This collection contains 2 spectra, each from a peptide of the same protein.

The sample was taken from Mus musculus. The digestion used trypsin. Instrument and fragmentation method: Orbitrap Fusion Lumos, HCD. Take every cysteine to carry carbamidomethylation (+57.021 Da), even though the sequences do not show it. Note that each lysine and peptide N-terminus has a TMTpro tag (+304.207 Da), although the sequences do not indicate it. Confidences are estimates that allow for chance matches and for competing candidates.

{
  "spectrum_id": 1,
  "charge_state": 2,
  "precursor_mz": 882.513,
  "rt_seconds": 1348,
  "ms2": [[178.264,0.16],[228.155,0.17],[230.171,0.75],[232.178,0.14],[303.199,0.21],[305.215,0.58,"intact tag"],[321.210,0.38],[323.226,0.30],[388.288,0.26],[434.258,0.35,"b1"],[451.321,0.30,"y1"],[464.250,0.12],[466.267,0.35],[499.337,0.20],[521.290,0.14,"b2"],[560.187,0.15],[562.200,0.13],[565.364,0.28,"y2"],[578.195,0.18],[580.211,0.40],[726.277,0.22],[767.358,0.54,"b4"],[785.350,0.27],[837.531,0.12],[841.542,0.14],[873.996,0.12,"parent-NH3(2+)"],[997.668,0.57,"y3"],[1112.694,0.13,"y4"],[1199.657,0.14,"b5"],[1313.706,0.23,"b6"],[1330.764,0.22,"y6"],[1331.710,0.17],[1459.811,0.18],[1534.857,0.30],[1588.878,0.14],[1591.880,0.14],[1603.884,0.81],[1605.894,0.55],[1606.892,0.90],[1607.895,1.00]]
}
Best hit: ESMDKNK [99%]

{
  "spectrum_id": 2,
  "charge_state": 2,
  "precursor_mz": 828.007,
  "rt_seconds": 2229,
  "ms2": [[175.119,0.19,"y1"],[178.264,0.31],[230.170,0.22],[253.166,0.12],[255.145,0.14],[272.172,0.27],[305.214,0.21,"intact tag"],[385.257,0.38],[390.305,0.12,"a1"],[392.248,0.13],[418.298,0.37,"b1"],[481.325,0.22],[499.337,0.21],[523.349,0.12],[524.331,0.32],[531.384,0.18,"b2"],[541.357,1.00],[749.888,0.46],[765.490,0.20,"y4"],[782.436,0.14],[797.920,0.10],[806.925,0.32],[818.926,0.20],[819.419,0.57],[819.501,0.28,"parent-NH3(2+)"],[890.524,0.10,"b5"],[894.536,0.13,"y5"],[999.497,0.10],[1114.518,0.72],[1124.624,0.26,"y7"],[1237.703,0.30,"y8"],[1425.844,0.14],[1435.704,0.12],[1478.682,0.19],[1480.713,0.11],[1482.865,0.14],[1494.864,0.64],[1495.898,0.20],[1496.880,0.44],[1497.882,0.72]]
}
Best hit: LITEEASKR [99%]

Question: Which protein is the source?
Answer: Isocitrate dehydrogenase [NAD] subunit alpha, mitochondrial (Idh3a, Q9D6R2).

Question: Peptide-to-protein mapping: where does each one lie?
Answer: ESMDKNK (86-92), LITEEASKR (170-178).

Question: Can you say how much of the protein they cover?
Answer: In residues: 16 of 366, or 4%.